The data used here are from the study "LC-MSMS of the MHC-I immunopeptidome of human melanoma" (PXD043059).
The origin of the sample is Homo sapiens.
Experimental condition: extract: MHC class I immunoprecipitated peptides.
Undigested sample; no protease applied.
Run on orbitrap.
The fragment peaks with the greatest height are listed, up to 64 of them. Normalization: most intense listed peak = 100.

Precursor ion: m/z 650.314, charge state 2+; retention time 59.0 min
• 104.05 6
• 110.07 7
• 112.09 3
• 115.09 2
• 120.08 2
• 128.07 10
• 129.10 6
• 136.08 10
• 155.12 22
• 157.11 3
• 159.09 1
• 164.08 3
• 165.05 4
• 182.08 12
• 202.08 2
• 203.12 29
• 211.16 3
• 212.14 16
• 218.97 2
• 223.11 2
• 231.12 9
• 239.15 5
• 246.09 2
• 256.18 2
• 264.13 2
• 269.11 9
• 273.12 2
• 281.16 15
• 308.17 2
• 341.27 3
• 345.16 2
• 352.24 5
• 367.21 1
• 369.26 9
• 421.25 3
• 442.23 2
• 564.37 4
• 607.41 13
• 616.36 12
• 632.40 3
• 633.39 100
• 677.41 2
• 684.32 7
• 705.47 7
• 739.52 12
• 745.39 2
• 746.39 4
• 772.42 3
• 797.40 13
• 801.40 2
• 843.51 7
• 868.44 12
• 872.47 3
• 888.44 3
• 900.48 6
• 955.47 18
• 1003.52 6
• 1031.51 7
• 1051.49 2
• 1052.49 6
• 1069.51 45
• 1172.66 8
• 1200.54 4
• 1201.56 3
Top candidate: VMNSALRQMSY (0.99)
Explained intensity: 40%; Bond coverage: 10 of 10; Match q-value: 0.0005; Neutral mass: 1298.613 Da
Labelled peaks: y1 at 182.08, y2 at 269.11, y5 at 684.32, y6 at 797.40, y7 at 868.44, y8 at 955.47, y9 at 1069.51, y10 at 1200.54, b2 at 231.12, b3 at 345.16, b7 at 772.42, b8 at 900.48, b9 at 1031.51, y9-H2O at 1051.49, y9-NH3 at 1052.49, b8-NH3++ at 442.23, a2 at 203.12, a9 at 1003.52, internal-NSA at 273.12, imm(M) at 104.05, imm(R-NH3) at 112.09, imm(Y) at 136.08